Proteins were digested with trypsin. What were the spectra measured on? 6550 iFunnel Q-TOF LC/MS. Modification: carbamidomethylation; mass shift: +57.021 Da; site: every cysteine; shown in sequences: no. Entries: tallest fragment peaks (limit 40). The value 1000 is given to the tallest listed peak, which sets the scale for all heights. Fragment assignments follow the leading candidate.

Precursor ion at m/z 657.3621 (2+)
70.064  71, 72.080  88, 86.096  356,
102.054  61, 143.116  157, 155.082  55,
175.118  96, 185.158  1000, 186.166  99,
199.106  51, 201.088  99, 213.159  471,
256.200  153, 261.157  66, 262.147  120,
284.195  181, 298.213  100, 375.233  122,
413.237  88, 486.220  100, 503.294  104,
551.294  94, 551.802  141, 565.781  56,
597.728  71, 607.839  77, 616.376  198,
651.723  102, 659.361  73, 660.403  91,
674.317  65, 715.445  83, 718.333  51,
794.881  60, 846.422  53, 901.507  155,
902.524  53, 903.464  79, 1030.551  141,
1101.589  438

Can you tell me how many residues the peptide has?
Its length is 12 residues.

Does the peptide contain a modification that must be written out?
Nope.

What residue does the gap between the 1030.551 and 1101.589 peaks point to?
Measured gap 71.038 versus residue mass 71.037: a match to alanine (A).

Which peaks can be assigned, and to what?
y1+ +R at 175.118 | y2+ +S at 262.147 | y3+ +L at 375.233 | y4+ +Q at 503.294 | y5+ +L at 616.376 | y6+ +V at 715.445 | y8+ +GE at 901.507 | y9+ +E at 1030.551 | y10+ +A at 1101.589 | y10++ at 551.294 | y11++ +I at 607.839 | b2+ +VI at 213.159 | b3+ +A at 284.195 | b4+ +E at 413.237 | a3+ at 256.200 | internal-AE at 201.088 | imm(V) at 72.080 | imm(L/I) at 86.096 | imm(E) at 102.054

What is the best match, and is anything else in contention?
VIAEGEVLQLSR (confidence 90%)

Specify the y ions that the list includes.
y1, y2, y3, y4, y5, y6, y8, y9, y10 and y11.